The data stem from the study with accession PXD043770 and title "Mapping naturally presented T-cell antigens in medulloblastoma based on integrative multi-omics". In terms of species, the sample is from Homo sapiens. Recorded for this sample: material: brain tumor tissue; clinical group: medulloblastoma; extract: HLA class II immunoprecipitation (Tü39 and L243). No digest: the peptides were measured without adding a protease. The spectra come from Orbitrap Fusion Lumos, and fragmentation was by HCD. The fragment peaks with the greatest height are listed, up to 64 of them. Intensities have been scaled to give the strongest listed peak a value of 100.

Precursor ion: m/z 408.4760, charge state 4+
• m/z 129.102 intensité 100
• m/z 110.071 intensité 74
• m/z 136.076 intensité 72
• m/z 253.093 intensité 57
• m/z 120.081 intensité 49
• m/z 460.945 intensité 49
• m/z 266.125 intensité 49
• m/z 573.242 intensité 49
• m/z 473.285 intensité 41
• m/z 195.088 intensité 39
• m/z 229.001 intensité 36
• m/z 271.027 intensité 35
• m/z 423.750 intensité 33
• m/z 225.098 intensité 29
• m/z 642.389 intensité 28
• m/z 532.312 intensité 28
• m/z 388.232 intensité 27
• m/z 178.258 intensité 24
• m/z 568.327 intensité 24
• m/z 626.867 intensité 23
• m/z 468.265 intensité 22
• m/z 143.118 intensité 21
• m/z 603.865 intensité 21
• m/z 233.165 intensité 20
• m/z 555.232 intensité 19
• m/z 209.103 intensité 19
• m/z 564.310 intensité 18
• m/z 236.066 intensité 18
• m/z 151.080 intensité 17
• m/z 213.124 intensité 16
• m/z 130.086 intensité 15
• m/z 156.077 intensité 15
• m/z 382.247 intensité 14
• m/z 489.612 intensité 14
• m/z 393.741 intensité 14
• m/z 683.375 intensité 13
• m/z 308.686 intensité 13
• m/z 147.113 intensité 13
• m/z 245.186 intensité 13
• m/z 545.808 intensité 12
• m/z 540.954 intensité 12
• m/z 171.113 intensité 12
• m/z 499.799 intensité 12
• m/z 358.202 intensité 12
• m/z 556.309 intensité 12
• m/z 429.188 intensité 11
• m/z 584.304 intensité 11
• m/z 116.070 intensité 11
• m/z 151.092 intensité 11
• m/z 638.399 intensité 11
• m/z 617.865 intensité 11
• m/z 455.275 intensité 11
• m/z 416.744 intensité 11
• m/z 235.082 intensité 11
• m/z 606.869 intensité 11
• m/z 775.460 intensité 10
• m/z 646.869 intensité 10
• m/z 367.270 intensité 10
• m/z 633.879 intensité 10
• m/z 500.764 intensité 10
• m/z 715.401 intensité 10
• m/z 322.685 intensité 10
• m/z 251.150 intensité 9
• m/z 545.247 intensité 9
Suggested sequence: GHAYSGIVAHQKHLL
Confidence in the match: 99%
Mods: none | Chemical formula: C74H115N23O19 | Calculated monoisotopic mass: 1629.8740 Da | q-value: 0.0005 | Source protein: C-X-C motif chemokine 16 (CXCL16, Q9H2A7) | Taxon: Homo sapiens | Measured neutral mass: 1629.875 Da
Assignments: 245.186: y2 +LL, 382.247: y3 +H, 638.399: y5 +QK, 775.460: y6 +H, 388.232: y6^2, 423.750: y7^2 +A, 473.285: y8^2 +V, 195.088: b2 +GH, 266.125: b3 +A, 429.188: b4 +Y, 573.242: b6 +SG, 555.232: b6-H2O, 545.247: a6, 110.071: immonium H, 136.076: immonium Y